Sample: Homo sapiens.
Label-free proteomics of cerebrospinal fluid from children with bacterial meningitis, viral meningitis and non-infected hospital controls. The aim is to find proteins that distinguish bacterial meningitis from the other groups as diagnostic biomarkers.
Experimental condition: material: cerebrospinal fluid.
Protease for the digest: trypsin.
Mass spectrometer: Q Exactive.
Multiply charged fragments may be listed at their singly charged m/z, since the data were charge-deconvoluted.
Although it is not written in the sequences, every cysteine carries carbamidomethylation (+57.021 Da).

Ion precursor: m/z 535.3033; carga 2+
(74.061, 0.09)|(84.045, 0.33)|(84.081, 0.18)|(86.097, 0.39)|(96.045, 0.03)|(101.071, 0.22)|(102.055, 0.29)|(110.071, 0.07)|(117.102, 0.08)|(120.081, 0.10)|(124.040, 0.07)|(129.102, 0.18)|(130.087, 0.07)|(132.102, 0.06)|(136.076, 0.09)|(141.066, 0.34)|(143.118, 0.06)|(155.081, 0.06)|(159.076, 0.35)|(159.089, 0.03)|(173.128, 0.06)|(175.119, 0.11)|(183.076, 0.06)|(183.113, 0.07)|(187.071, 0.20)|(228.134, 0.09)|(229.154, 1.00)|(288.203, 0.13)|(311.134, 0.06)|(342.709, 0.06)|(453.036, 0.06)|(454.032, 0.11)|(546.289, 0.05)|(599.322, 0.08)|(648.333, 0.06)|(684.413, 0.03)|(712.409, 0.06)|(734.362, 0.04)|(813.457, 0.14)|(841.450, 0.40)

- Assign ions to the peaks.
  132.102 [y(1) +L]; 229.154 [y(2) +P]; 599.322 [b(5)]; 712.409 [b(6) +L]; 841.450 [b(7) +E]; 183.113 [b(2)-H2O]; 74.061 [a(1)]; 173.128 [a(2)]; 684.413 [a(6)]; 813.457 [a(7)]; 84.045 [immonium E-H2O]; 86.097 [immonium L/I]; 101.071 [immonium Q]; 102.055 [immonium E]

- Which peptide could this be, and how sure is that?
  * TVRQNLEPL - almost certain, 98%

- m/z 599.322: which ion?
  At m/z 599.322 the ion is b(5), which denotes the first 5 residues (TVRQN), charge 1+.

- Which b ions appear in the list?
  b5, b6 and b7.